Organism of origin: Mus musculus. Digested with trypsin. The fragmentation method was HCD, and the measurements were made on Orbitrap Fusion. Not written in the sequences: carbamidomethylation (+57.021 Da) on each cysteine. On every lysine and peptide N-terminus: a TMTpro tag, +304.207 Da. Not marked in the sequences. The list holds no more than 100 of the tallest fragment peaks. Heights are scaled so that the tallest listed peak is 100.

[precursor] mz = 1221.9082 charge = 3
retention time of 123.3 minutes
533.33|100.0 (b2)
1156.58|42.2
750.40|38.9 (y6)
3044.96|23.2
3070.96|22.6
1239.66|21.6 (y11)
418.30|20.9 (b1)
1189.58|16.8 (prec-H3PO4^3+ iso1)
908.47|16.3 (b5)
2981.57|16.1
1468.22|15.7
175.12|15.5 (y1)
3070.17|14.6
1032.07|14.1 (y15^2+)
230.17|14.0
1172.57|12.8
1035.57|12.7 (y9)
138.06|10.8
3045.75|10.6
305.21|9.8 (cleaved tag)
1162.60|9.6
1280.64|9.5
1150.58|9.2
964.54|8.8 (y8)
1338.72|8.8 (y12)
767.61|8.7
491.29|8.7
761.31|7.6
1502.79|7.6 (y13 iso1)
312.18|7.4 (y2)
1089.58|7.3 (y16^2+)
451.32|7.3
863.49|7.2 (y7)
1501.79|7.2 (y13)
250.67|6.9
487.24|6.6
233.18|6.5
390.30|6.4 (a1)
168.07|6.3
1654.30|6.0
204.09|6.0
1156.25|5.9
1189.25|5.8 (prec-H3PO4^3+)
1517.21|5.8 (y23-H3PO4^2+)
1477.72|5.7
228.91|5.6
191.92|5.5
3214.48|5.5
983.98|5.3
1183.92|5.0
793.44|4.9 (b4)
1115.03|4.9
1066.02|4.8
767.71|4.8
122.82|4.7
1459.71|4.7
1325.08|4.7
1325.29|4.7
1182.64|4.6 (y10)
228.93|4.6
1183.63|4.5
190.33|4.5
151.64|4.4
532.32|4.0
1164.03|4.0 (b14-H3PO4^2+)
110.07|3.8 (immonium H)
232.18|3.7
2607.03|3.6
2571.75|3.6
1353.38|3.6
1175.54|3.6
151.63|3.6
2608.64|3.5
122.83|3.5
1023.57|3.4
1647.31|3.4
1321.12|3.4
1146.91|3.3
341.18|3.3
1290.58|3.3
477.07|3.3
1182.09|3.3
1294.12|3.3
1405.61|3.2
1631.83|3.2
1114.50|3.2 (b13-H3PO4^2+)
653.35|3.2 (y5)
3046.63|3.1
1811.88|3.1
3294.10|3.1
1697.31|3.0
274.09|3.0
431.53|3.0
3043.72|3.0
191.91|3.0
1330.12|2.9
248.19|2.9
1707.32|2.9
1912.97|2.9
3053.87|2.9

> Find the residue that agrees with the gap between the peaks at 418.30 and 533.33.
A residue mass of 115.03, that of aspartate (D), matches the observed gap of 115.03.

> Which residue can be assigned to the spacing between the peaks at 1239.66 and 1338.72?
Measured gap 99.06 versus residue mass 99.07: a match to valine (V).

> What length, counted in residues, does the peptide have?
Residues: 25.

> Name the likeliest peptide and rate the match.
LDPYDS(+79.97)S(+79.97)EDDKEYVGFATLPNQVHR
Certainty: secure, 99%